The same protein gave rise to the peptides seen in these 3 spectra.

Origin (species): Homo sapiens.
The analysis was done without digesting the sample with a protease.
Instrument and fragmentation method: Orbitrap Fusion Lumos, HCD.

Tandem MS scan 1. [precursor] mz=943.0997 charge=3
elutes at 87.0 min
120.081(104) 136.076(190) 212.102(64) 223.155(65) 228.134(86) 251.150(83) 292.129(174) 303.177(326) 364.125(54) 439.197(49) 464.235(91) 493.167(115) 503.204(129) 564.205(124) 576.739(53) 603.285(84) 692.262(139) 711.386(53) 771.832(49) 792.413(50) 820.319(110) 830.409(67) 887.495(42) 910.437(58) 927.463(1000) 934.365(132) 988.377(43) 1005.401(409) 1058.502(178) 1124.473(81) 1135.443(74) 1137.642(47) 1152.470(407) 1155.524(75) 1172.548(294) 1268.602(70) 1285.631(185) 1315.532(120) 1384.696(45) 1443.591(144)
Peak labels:
mz,ion
120.081,F immonium
136.076,Y immonium
212.102,int. PN
228.134,int. QV
292.129,int. YQ
303.177,y2
364.125,b3
439.197,int. FYQ
464.235,y8++
493.167,b4
503.204,b9++
564.205,b5
576.739,b10++
603.285,y5
692.262,b6
771.832,b13++
820.319,b7
830.409,y7
910.437,y8-NH3
927.463,y8
934.365,b8
988.377,b9-NH3
1005.401,b9
1058.502,y9
1124.473,a10
1135.443,b10-NH3
1152.470,b10
1155.524,y10-NH3
1172.548,y10
1268.602,y11-NH3
1285.631,y11
1315.532,b11
1384.696,y12
1443.591,b12
Top candidate: (pyro)-QHDEAQQNAFYQVLNMPNLNADQR (0.99)

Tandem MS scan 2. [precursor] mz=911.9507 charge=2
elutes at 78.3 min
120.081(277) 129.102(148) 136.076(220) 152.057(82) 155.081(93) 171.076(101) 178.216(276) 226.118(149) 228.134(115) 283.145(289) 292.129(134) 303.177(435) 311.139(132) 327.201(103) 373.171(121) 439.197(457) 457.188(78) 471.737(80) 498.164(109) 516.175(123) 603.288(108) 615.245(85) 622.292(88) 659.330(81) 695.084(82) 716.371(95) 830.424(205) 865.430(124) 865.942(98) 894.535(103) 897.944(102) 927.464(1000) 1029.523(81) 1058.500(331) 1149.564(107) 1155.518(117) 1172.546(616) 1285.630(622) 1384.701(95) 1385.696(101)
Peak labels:
mz,ion
120.081,F immonium
136.076,Y immonium
228.134,int. QV
283.145,a2
292.129,int. YQ
303.177,y2
311.139,b2
327.201,int. VLN
439.197,b3
457.188,int. NMPN
603.288,y5
716.371,y6
927.464,y8
1058.500,y9
1155.518,y10-NH3
1172.546,y10
1285.630,y11
1384.701,y12
1385.696,y12 iso1
Top candidate: FYQVLNMPNLNADQR (0.99)

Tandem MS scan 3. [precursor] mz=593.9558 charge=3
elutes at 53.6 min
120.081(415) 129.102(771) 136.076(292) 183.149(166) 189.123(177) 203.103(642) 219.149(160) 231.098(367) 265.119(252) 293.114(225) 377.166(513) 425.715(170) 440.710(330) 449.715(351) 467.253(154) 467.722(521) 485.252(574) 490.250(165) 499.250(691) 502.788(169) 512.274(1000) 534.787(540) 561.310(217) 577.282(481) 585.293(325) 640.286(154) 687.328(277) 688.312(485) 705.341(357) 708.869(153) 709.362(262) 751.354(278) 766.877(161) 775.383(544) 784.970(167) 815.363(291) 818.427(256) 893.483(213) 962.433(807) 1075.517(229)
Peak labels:
mz,ion
120.081,F immonium
203.103,a2
231.098,b2
377.166,y3
490.250,y4
577.282,y5
687.328,y6-H2O
688.312,y6-NH3
705.341,y6
766.877,y13-NH3++
775.383,y13++
815.363,b7
818.427,y7
962.433,b8
1075.517,b9
Top candidate: TEEQRNGFIQSLKDD (0.99)

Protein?
Immunoglobulin G-binding protein A (spa, P38507, Staphylococcus aureus).

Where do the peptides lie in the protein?
QHDEAQQNAFYQVLNMPNLNADQR (38-61), FYQVLNMPNLNADQR (47-61), TEEQRNGFIQSLKDD (292-306).

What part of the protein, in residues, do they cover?
That is 39 of 508 residues, so 8%.